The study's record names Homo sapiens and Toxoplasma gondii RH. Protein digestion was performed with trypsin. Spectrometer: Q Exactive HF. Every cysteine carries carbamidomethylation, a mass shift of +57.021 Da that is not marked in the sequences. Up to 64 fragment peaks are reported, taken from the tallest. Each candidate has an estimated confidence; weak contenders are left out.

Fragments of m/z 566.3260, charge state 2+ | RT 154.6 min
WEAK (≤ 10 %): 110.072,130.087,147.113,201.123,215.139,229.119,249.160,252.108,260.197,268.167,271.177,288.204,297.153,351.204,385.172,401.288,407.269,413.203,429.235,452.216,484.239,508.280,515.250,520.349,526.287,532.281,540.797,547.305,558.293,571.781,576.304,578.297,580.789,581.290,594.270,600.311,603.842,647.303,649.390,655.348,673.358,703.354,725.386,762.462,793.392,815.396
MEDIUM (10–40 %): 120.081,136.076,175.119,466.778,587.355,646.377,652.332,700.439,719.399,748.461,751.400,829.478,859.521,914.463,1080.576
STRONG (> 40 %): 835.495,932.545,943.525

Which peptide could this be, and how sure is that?
AGAPSVELFLK
Confidence in the match: almost certain, 99%

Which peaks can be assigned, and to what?
ion	m/z
F immonium	120.081
y1-17	130.087
y1	147.113
y2	260.197
b4	297.153
y3	407.269
int(PSVE)	413.203
int(SVEL)	429.235
y8^2	466.778
y4	520.349
int(PSVEL)	526.287
y5	649.390
int(PSVELF)	673.358
b8	725.386
y6	748.461
y7	835.495
y8	932.545
Apparently also in the isolation window: LYDLNHNEIGELIR [z=3] - y1 175.119, y2 288.204, y3 401.288, y5 587.355, y6 700.439, y7 829.478, y8 943.525, y9 1080.576